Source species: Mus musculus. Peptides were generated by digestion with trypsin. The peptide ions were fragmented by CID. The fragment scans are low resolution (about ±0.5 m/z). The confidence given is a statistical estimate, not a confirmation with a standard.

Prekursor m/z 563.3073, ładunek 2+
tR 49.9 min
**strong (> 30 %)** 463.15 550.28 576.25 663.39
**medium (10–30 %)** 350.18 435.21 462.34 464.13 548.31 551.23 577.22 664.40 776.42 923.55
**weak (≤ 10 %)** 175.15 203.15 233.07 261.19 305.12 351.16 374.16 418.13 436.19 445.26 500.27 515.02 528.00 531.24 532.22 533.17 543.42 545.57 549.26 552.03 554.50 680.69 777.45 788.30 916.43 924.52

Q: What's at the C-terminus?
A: The residue is lysine (K).

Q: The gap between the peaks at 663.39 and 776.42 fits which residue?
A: It works out to 113.03, which fits leucine or isoleucine (L/I) (residue mass 113.08).

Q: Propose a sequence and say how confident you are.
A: AMFILPDQGK(+6.02) (99%)

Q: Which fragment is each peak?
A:
550.28  y5+
663.39  y6+
776.42  y7+
923.55  y8+
462.34  y8++
203.15  b2+
350.18  b3+
463.15  b4+
576.25  b5+
788.30  b7+
916.43  b8+
533.17  y5-NH3+
445.26  b4-H2O+
175.15  a2+
548.31  a5+
435.21  a4+ or y4-H2O+
554.50  prec-H2O++
351.16  b3+ isotope
464.13  b4+ isotope
551.23  y5+ isotope
577.22  b5+ isotope
664.40  y6+ isotope
777.45  y7+ isotope
924.52  y8+ isotope

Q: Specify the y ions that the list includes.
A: y5, y6, y7 and y8.

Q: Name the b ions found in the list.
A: b2, b3, b4, b5, b7 and b8.